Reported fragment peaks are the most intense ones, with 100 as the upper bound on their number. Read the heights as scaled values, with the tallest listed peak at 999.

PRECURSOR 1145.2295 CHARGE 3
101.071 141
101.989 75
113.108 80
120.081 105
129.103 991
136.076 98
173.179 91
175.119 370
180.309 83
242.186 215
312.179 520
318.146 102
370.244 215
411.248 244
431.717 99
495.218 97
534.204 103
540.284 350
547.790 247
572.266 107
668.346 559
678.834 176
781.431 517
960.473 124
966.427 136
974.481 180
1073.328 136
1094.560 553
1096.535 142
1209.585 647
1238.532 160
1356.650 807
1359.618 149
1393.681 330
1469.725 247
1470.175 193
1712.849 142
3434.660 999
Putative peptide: LKQQAEEFQYQLSQNEIFDGQQLQEVHR
Probability: 0.98
Competing matches: nothing close
PTMs: none
Precursor error: -0.9 ppm
Matched intensity: 63%
Bonds covered: 15 of 27
Protein: AT22944p (tous, Q8IHA3)
Organism: Drosophila melanogaster
Observed mass: 3432.667 Da
Matched peaks:
y1 175.12
y2 312.18
y3 411.25
y4 540.28
y5 668.35
y6 781.43
y9 1094.56
y9++ 547.79
y10 1209.59
y11 1356.65
y11++ 678.83
y12 1469.73
y14 1712.85
b2 242.19
b3 370.24
b8 974.48
b11 1393.68
imm(Q) 101.07
imm(F) 120.08
imm(Y) 136.08

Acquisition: The sample material stems from Drosophila melanogaster. Sample details: strain: w1118; material: sperm from seminal vesicles; time: 7 days old; medium: cornmeal medium. Enzymatic digestion was performed using trypsin. Measured on Q Exactive.